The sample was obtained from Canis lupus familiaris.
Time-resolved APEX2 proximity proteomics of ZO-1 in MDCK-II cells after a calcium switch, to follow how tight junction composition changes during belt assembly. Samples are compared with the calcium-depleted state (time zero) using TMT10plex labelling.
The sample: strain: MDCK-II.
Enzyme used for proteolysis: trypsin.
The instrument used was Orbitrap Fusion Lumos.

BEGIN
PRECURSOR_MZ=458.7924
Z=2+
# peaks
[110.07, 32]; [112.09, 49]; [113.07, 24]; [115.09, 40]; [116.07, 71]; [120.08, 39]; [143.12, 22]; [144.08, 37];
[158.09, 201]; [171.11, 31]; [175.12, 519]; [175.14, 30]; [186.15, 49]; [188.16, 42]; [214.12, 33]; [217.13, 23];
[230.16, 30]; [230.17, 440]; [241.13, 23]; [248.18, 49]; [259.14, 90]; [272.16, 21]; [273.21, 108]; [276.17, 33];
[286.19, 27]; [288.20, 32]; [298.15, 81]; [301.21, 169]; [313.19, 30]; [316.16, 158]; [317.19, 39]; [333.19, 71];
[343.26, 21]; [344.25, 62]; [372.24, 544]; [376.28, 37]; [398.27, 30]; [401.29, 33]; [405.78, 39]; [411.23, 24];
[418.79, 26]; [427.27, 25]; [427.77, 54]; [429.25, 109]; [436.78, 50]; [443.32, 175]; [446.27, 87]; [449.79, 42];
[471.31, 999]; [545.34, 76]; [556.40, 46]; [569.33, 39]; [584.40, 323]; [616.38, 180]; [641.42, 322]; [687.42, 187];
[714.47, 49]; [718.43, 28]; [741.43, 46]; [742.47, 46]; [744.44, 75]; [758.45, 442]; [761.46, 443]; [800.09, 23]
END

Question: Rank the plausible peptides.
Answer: (tmt)-AAVLGTR
Estimated confidence: very strong

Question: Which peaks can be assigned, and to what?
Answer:
y(1)+ 175.12
y(2)+ 276.17
y(3)+ 333.19
y(4)+ 446.27
y(5)+ 545.34
y(6)+ 616.38
b(1)+ 301.21
b(2)+ 372.24
b(3)+ 471.31
b(4)+ 584.40
b(5)+ 641.42
b(6)+ 742.47
y(1)-NH3+ 158.09
y(2)-NH3+ 259.14
y(3)-NH3+ 316.16
y(4)-NH3+ 429.25
a(1)+ 273.21
a(2)+ 344.25
a(3)+ 443.32
a(4)+ 556.40
a(6)+ 714.47
parent-H2O++ 449.79
internal-AV-CO 143.12
internal-AV 171.11
internal-LGT 272.16
imm R-NH3 112.09
cleaved tag 230.17